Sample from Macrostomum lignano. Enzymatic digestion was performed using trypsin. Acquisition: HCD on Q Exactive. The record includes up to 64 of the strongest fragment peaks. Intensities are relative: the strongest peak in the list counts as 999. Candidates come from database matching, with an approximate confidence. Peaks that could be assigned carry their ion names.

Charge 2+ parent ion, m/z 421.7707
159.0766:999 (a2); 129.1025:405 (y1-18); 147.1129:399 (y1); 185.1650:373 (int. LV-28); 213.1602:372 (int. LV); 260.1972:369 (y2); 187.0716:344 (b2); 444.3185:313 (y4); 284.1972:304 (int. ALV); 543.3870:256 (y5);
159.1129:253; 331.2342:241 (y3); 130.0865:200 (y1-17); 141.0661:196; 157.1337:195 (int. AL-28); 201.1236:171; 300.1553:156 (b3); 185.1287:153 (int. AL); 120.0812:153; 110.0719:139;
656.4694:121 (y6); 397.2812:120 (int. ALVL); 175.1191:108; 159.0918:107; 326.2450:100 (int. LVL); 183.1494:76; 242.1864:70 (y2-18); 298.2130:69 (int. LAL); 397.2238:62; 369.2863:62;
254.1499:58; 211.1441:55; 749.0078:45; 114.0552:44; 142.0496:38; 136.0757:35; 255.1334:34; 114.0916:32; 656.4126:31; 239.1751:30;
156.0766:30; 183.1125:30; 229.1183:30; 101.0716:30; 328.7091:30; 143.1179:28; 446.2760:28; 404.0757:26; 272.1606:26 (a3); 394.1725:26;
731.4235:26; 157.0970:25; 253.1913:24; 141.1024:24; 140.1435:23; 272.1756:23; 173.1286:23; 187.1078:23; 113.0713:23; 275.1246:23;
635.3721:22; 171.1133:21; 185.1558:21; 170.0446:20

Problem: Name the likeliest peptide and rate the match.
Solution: {"DALVLALK": "99%"}

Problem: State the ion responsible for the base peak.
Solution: The ion observed at m/z 159.0766 is a2. It represents the first 2 residues (DA), charge 1+, minus CO.

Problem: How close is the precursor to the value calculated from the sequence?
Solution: The deviation from the calculated m/z of 421.7709 is -0.5 ppm.

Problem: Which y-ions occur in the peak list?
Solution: y1, y2, y3, y4, y5 and y6.